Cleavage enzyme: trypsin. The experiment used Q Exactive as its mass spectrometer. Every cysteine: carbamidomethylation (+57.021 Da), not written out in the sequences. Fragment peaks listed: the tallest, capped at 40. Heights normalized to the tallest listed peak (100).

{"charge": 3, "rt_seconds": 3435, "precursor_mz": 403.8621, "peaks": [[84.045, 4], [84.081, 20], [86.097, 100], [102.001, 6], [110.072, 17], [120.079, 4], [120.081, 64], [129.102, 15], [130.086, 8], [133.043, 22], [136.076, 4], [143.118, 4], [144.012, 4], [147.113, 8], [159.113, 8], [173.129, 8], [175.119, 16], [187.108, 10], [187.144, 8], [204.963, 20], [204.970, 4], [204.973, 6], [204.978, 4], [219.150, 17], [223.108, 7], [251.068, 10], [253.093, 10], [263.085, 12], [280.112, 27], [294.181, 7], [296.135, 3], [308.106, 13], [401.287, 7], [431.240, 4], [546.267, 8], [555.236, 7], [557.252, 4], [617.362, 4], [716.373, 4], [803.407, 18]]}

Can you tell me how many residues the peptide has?
10 residues.

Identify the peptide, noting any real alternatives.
{"CFVSGIDHFK": "very high"}

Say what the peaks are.
84.081 Imm-K-NH3; 86.097 Imm-L/I; 110.072 Imm-H; 120.081 Imm-F; 129.102 y1-H2O; 130.086 y1-NH3; 133.043 a1; 147.113 y1; 159.113 internal-VS-CO; 187.108 internal-VS; 253.093 internal-DH; 280.112 a2; 294.181 y2; 308.106 b2; 431.240 y3; 546.267 y4; 716.373 y6; 803.407 y7

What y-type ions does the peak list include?
y1, y2, y3, y4, y6 and y7.

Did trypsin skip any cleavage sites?
No missed sites.

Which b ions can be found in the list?
b2.